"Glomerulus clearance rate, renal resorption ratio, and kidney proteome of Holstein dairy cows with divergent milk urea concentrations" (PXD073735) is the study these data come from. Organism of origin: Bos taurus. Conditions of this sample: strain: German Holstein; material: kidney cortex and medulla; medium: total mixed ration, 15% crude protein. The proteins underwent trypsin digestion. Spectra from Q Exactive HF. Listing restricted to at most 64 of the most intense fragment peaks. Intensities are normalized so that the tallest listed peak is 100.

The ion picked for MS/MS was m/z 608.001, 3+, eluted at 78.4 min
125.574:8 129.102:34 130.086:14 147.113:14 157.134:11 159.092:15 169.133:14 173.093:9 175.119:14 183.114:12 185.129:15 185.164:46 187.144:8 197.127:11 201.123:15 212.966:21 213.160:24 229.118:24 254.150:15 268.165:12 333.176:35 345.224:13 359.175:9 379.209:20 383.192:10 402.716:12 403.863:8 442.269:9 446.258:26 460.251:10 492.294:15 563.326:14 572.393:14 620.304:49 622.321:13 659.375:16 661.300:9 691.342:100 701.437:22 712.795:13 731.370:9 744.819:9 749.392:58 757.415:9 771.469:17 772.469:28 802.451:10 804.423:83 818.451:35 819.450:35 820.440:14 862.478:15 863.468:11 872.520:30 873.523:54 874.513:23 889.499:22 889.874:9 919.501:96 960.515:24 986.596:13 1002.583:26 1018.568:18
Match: VAHALAEGLGVIAC[+71.0371]IGEK
Assignment confidence: confident
Could also be: none
Matched intensity: 54%
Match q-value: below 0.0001
Source protein: Triosephosphate isomerase (TPI1, Q5E956)
Position in protein: 114-131
Taxon: Bos taurus
Measured neutral mass: 1820.981 Da
Ion assignments: 129.102 (y(1)-H2O), 130.086 (y(1)-NH3), 147.113 (y(1)), 157.134 (internal-AL-CO), 185.129 (internal-AL), 185.164 (internal-VI-CO), 213.160 (internal-VI), 333.176 (y(3)), 359.175 (internal-IAC[+71.0371]), 379.209 (b(4)), 402.716 (y(7)²⁺), 446.258 (y(4)), 460.251 (b(10)²⁺), 492.294 (b(5)), 563.326 (b(6)), 620.304 (y(5)), 691.342 (y(6)), 731.370 (b(8)-H2O), 749.392 (b(8)), 804.423 (y(7)), 862.478 (b(9)), 919.501 (b(10)), 960.515 (y(9)), 1018.568 (b(11))